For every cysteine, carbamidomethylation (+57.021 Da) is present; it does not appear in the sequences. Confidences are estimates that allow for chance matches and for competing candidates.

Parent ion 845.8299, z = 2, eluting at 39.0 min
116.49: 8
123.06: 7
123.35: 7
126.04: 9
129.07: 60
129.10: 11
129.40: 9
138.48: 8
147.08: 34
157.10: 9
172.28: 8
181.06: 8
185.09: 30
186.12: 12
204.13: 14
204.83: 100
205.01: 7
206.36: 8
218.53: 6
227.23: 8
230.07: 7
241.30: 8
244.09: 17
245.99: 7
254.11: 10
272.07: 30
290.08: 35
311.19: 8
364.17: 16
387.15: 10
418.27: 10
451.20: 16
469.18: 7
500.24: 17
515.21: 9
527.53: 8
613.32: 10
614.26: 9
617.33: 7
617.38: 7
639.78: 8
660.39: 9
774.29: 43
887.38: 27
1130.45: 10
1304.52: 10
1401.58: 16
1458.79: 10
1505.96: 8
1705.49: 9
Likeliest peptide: ECPSSDQICYSCGK
How sure: very high, 99%
Alternative assignments: none close
Mods: only the fixed ones; Calculated monoisotopic mass: 1689.6433 Da; Intensity explained: 35%; Backbone bonds with an ion: 9 of 13; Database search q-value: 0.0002
Assignments:
mz,ion
774.29,y6+
290.08,b2+
272.07,b2-H2O+
887.38,y7+
364.17,y3+
451.20,y4+
1401.58,y12+
204.13,y2+
186.12,y2-H2O+
129.10,y1-H2O+
387.15,PSSD internal
1304.52,y11+
1130.45,y9+
515.21,PSSDQ internal
614.26,y5+

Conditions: Proteolysis was carried out with trypsin. MS used: Q Exactive.